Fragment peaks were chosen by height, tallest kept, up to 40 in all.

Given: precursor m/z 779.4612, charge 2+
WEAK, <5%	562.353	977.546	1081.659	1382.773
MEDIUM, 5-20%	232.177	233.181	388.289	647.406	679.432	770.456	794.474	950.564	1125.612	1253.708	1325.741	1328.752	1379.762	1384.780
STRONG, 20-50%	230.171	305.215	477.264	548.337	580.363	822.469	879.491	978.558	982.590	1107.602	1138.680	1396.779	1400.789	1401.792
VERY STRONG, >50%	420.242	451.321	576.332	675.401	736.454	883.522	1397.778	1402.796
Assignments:
cleaved tag: 305.215
b1: 420.242
y1: 451.321
b2: 477.264
a3: 548.337
y2-18: 562.353
b3: 576.332
y2: 580.363
a4: 647.406
b4: 675.401
y3: 679.432
y4: 736.454
precursor-18^2: 770.456
a5: 794.474
b5: 822.469
b6: 879.491
y5: 883.522
a7: 950.564
b7: 978.558
y6: 982.590
y7: 1081.659
b8: 1107.602
y8: 1138.680
Putative peptide: (+304.21)-DGVVFGVEK(+304.21)
Reliability: 0.99
PTMs: a TMTpro tag on the N-terminus and a TMTpro tag on K9
Monoisotopic mass: 1556.9059 Da
Protein: Proteasome subunit alpha type-3 (Psma3, O70435)
Protein positions: 44-52
Species: Mus musculus

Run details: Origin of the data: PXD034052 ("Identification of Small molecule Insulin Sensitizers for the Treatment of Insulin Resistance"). The specimen is from Mus musculus. Experimental condition: multiplex: pooled TMTpro-16plex channels of mixed experimental conditions. Protein digestion was performed with trypsin. Instrument and fragmentation method: Orbitrap Eclipse, HCD.